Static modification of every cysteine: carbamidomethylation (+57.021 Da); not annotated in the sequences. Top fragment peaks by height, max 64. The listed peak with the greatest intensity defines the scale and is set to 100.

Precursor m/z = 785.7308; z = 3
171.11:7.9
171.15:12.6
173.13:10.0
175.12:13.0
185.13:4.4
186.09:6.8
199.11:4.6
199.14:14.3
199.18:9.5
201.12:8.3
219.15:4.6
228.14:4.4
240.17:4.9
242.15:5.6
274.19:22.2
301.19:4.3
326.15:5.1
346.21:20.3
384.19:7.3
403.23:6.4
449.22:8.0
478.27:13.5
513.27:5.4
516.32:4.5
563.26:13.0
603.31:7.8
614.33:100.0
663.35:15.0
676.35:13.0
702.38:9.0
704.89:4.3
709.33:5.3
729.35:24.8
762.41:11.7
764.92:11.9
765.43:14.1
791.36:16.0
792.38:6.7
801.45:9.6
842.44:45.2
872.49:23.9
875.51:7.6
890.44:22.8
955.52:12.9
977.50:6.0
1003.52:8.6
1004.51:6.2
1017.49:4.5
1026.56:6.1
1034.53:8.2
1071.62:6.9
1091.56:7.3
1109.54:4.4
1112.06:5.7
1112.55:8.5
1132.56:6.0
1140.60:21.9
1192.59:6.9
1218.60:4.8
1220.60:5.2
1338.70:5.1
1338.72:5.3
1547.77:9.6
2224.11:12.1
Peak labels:
| m/z | ion |
|---|---|
| 171.11 | internal PT-28 |
| 171.15 | a2 |
| 175.12 | y1 |
| 186.09 | internal GQ |
| 199.11 | internal PT |
| 199.14 | b2 |
| 242.15 | internal QI |
| 274.19 | y2 |
| 326.15 | internal PNN |
| 346.21 | b3 |
| 384.19 | internal PTGQ |
| 478.27 | y8^2 |
| 614.33 | y5 |
| 729.35 | y6 |
| 842.44 | y7 |
| 955.52 | y8 |
| 1017.49 | b9 |
| 1140.60 | y10 |
| 1338.70 | y12 |
Putative IDs:
* VVFVCSPNNPTGQIIDPQDVR: high
Mods: only the fixed ones | Bonds covered: 10 of 20 | Protein: Histidinol-phosphate aminotransferase (hisC, A0A7H8UIJ1) | Residues: 146-166 | Taxon: Enterobacter cloacae | Observed mass: 2354.171 Da

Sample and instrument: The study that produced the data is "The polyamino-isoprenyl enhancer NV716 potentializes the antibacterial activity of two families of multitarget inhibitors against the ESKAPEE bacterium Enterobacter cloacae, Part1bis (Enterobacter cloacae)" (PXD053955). Source species: Enterobacter cloacae. The sample: strain: ATCC 23355; material: cell lysate; extract: streptavidin enrichment of click-labelled proteins. The proteins underwent trypsin digestion. Source instrument: Q Exactive Plus. The peak lists were processed by MaxQuant, which moves fragments of known charge to their 1+ m/z.